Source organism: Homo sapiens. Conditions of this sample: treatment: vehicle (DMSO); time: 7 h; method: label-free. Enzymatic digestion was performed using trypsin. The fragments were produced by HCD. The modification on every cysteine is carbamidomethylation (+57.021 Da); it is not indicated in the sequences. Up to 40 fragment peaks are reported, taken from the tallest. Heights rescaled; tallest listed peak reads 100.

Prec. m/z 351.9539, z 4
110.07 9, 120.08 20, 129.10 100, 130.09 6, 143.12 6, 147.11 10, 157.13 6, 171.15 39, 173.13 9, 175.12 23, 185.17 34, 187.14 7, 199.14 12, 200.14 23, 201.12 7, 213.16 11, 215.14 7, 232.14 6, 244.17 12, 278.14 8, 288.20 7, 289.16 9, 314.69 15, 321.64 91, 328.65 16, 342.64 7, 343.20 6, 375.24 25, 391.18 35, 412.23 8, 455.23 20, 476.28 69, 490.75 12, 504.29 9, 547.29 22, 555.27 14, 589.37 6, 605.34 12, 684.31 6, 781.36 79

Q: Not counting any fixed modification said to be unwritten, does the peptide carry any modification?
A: None.

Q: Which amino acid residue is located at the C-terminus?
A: Arginine (R).

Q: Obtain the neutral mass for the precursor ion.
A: Neutral mass: 1403.786 Da; formula: (m/z − 1.00728) × 4.

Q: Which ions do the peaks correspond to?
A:
y1: 175.12
y2: 289.16
y4: 555.27
y4^2: 278.14
y5: 684.31
y6: 781.36
y6^2: 391.18
y7^2: 455.23
y8^2: 490.75
y9^2: 547.29
b2: 213.16
a2: 185.17
Imm-H: 110.07

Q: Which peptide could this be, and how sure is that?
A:
#1 IVVLAKPEHENR - 99%

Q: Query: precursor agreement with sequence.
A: That is an error of -1.4 ppm, since the calculated m/z is 351.9544.

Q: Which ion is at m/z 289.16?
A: m/z 289.16 corresponds to y2, i.e. the last 2 residues (NR), charge 1+.

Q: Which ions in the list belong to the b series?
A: b2.

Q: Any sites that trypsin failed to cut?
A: None were missed.